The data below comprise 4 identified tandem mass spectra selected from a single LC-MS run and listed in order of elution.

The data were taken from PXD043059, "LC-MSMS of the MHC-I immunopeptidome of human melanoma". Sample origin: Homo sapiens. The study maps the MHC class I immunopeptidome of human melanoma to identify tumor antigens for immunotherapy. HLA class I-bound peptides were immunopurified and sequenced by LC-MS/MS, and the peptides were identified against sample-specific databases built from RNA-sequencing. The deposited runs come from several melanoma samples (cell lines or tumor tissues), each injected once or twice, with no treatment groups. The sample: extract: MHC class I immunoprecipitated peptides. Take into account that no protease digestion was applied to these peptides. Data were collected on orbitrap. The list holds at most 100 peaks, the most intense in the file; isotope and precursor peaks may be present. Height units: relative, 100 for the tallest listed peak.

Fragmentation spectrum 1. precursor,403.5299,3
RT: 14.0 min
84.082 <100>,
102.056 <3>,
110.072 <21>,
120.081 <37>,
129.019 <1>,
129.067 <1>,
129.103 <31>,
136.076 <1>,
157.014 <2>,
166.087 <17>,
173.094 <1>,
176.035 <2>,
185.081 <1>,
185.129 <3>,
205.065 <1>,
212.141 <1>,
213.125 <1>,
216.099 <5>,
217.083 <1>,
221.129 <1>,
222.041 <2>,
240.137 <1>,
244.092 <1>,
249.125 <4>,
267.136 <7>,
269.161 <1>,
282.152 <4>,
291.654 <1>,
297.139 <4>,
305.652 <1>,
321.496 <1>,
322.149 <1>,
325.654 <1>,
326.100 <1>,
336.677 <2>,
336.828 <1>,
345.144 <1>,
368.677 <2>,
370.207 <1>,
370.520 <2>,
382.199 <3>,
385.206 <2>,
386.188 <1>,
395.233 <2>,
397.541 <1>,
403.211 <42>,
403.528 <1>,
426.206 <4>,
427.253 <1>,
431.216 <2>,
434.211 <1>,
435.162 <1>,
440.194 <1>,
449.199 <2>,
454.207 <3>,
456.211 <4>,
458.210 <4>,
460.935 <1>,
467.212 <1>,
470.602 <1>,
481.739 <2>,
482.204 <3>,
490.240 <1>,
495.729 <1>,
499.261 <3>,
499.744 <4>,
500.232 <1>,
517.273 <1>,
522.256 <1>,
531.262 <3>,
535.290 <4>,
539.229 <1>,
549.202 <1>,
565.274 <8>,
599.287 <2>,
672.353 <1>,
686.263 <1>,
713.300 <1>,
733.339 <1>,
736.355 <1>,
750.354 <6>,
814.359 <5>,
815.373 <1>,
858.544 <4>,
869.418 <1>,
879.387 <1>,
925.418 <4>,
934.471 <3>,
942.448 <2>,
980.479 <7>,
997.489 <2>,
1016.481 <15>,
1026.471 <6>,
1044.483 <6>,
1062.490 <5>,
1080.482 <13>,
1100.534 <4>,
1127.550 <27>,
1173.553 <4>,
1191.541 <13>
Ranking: {"KTNEHGM[+15.9949]KTF": "99%"}
Error: +1.9 ppm; Backbone bonds with an ion: 6 of 9; Protein match: Shugoshin 2 (SGO2, Q562F6); Residues: 389-398; Order not shown by the fragments: T2-E4, G6-M7
Fragment matches:
- 166.087: y1
- 267.136: y2
- 395.233: y3
- 599.287: y5
- 736.355: y6
- 368.677: y6++
- 1080.482: y9
- 305.652: b5++
- 814.359: b7
- 942.448: b8
- 522.256: b9++
- 249.125: y2-H2O
- 535.290: y5-CH4SO
- 672.353: y6-CH4SO
- 336.677: y6-CH4SO++
- 1016.481: y9-CH4SO
- 212.141: b2-H2O
- 213.125: b2-NH3
- 456.211: b4-NH3
- 297.139: b5-NH3++
- 325.654: b6-NH3++
- 750.354: b7-CH4SO
- 925.418: b8-NH3
- 1026.471: b9-NH3
- 382.199: parent-CH4SO+++
- 403.528: parent+++
- 345.144: TNE internal
- 434.211: GM[+15.9949]KT internal
- 482.204: TNEH internal
- 84.082: imm K-NH3
- 102.056: imm E
- 110.072: imm H
- 120.081: imm F

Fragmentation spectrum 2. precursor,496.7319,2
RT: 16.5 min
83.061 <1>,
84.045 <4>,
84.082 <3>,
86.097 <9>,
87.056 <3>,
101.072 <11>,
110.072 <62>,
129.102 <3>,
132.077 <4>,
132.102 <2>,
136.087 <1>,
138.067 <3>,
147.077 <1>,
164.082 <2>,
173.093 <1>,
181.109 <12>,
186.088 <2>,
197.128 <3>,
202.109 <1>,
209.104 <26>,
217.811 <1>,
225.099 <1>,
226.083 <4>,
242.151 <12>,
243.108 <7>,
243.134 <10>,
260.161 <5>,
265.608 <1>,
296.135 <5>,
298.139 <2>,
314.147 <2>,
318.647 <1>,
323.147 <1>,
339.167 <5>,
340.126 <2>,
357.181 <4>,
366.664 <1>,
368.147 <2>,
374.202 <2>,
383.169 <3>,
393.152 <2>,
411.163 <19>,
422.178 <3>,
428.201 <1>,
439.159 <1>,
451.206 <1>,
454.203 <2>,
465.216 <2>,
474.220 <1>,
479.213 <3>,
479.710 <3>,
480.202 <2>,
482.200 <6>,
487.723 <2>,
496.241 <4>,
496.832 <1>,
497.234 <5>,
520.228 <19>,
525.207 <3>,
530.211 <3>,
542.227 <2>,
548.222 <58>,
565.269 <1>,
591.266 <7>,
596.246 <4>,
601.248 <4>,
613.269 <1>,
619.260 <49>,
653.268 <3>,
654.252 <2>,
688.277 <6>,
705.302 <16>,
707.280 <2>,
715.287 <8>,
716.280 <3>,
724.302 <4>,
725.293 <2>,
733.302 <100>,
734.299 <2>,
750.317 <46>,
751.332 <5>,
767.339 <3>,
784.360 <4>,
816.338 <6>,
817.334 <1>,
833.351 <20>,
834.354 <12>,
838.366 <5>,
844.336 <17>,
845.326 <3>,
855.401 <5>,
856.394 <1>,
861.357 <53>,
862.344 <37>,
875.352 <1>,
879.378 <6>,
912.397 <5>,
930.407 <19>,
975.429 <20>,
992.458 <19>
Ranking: {"HASDHANQL": "99%"}
Error: +2.1 ppm; Backbone bonds with an ion: 8 of 8; Protein match: (E2-independent) E3 ubiquitin-conjugating enzyme FATS (C10orf90, Q96M02); Residues: 395-403; Order not shown by the fragments: none
Fragment matches:
- 132.102: y1
- 260.161: y2
- 374.202: y3
- 784.360: y7
- 855.401: y8
- 428.201: y8++
- 209.104: b2
- 296.135: b3
- 411.163: b4
- 548.222: b5
- 619.260: b6
- 733.302: b7
- 861.357: b8
- 242.151: y2-H2O
- 243.134: y2-NH3
- 357.181: y3-NH3
- 565.269: y5-NH3
- 767.339: y7-NH3
- 838.366: y8-NH3
- 393.152: b4-H2O
- 530.211: b5-H2O
- 265.608: b5-H2O++
- 601.248: b6-H2O
- 715.287: b7-H2O
- 716.280: b7-NH3
- 844.336: b8-NH3
- 422.178: b8-H2O++
- 181.109: a2
- 383.169: a4
- 520.228: a5
- 591.266: a6
- 487.723: parent-H2O++
- 992.458: parent
- 186.088: AN internal
- 243.108: NQ internal
- 314.147: ANQ internal
- 323.147: HAN internal
- 340.126: SDH internal
- 451.206: HANQ internal
- 84.045: imm Q-NH3
- 86.097: imm L/I
- 87.056: imm N
- 101.072: imm Q
- 110.072: imm H
- 734.299: b7 isotope

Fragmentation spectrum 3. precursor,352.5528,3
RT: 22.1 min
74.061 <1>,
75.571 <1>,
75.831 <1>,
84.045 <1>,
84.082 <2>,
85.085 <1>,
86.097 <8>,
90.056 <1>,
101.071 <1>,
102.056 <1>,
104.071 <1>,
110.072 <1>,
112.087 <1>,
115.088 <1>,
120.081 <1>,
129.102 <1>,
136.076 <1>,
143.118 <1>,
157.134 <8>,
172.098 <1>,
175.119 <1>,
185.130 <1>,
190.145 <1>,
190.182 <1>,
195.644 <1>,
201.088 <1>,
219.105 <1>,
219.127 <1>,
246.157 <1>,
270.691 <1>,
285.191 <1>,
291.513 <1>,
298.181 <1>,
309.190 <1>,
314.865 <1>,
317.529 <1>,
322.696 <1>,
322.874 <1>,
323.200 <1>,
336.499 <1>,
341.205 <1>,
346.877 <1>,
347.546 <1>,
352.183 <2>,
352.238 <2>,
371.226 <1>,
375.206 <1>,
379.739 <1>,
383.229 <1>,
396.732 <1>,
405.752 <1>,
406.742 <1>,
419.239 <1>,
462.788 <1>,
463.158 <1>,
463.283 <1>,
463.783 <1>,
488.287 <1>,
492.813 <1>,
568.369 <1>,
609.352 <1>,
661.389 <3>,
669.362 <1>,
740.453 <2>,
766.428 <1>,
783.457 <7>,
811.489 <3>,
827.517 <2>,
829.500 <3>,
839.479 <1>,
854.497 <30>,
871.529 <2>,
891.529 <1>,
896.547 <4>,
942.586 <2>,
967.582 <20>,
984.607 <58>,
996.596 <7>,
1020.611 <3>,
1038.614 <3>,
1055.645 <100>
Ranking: {"ALARRLERA": "90%"}
Error: +0.6 ppm; Backbone bonds with an ion: 6 of 8; Protein match: Arginine/serine-rich coiled-coil protein 2 (RSRC2, Q7L4I2); Residues: 238-246; Order not shown by the fragments: A3-R4, L6-E7
Fragment matches:
- 90.056: y1
- 246.157: y2
- 488.287: y4
- 322.696: y5++
- 871.529: y7
- 984.607: y8
- 492.813: y8++
- 185.130: b2
- 568.369: b5
- 405.752: b7++
- 783.457: y6-NH3
- 854.497: y7-NH3
- 967.582: y8-NH3
- 157.134: a2
- 346.877: parent-NH3+++
- 1055.645: parent
- 84.045: imm E-H2O
- 86.097: imm L/I
- 102.056: imm E
- 112.087: imm R-NH3

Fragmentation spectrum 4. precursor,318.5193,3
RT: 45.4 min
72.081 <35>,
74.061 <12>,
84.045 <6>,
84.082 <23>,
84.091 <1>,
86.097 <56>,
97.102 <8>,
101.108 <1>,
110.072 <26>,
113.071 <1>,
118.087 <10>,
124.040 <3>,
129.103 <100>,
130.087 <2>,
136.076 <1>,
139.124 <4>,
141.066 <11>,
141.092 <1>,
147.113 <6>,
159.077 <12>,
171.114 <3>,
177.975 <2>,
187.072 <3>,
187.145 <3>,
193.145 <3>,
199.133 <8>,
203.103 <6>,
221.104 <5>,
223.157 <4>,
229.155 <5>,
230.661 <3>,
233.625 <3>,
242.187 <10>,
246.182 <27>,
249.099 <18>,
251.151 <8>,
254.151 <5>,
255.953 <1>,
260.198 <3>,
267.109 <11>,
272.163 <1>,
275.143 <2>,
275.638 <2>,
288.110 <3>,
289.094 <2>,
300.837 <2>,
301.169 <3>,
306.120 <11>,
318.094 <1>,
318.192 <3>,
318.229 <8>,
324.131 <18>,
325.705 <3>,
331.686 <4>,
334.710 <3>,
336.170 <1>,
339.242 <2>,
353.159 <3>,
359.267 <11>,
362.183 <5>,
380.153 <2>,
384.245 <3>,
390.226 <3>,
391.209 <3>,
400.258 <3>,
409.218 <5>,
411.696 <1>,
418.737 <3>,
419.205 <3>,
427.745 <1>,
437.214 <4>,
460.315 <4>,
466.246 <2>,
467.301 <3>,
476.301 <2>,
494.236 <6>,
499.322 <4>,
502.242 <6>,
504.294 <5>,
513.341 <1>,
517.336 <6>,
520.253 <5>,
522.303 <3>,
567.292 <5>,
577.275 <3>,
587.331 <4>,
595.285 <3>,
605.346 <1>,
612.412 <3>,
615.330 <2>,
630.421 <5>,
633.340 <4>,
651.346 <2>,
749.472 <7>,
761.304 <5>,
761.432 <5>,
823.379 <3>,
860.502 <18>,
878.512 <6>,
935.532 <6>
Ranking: {"GEHLGTLKV": "99%"}
Error: +2.0 ppm; Backbone bonds with an ion: 7 of 8; Protein match: WD repeat-containing protein 35 (WDR35, Q9P2L0); Residues: 293-301; Order not shown by the fragments: G1-E2
Fragment matches:
- 118.087: y1
- 246.182: y2
- 359.267: y3
- 460.315: y4
- 230.661: y4++
- 517.336: y5
- 630.421: y6
- 384.245: y7++
- 187.072: b2
- 324.131: b3
- 437.214: b4
- 494.236: b5
- 595.285: b6
- 418.737: b8++
- 229.155: y2-NH3
- 499.322: y5-H2O
- 612.412: y6-H2O
- 749.472: y7-H2O
- 878.512: y8-H2O
- 306.120: b3-H2O
- 419.205: b4-H2O
- 577.275: b6-H2O
- 159.077: a2
- 409.218: a4
- 466.246: a5
- 567.292: a6
- 171.114: LG internal
- 223.157: HL-CO internal
- 242.187: LK internal
- 249.099: EH-H2O internal
- 251.151: HL internal
- 254.151: LGT-H2O internal
- 267.109: EH internal
- 272.163: LGT internal
- 400.258: GTLK internal
- 72.081: imm V
- 74.061: imm T
- 84.045: imm E-H2O
- 84.082: imm K-NH3
- 86.097: imm L/I
- 101.108: imm K
- 110.072: imm H